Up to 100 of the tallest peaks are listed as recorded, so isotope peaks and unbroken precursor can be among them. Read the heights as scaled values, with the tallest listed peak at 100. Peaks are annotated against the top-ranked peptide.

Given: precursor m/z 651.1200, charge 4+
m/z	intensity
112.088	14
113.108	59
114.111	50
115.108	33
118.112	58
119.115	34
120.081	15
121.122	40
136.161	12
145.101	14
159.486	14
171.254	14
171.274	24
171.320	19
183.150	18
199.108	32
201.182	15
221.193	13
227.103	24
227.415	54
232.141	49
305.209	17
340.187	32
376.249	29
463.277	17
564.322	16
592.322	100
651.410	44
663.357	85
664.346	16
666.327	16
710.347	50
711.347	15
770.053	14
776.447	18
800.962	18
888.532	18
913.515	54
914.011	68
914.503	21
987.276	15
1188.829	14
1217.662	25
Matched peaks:
- y2 +GR, 232.141
- y6, 710.347
- y11, 1217.662
- y16++, 913.515
- b1 +[iTRAQ8plex]-A, 376.249
- b2 +S, 463.277
- b3 +E, 592.322
- b4 +A, 663.357
- b5 +L, 776.447
- a3, 564.322
- internal TP, 199.108
- internal PE, 227.103
- internal LPE, 340.187
- immonium R-NH3, 112.088
- reporter ion, 113.108
- reporter ion, 114.111
- reporter ion, 115.108
- reporter ion, 118.112
- reporter ion, 119.115
- reporter ion, 121.122
- y6 M+1, 711.347
- y16++ M+1, 914.011
Top hit: [iTRAQ8plex]-ASEALPELLRPVTPITTFEGR [0.90]
Chemical formula: C110[13C]7H193N30[15N]O35
Monoisotopic mass: 2600.4481 Da
Precursor mass error: +1.1 ppm
Intensity explained: 69%
Backbone bonds with an ion: 8 of 20
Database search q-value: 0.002
Source protein: STE20-related kinase adapter protein alpha (STRADA, A0A452DS99)
Residues: 388-408
Species: Capra hircus
Residues whose order the peaks leave open: P6-R10, P11-I15, T16-E19, G20-R21

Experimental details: Organism: Capra hircus. Sample conditions: strain: Anhui white goat; material: ovary; itraq mix: prepubertal and pubertal ovaries. Enzyme used for proteolysis: trypsin. These spectra were measured on Q Exactive HF.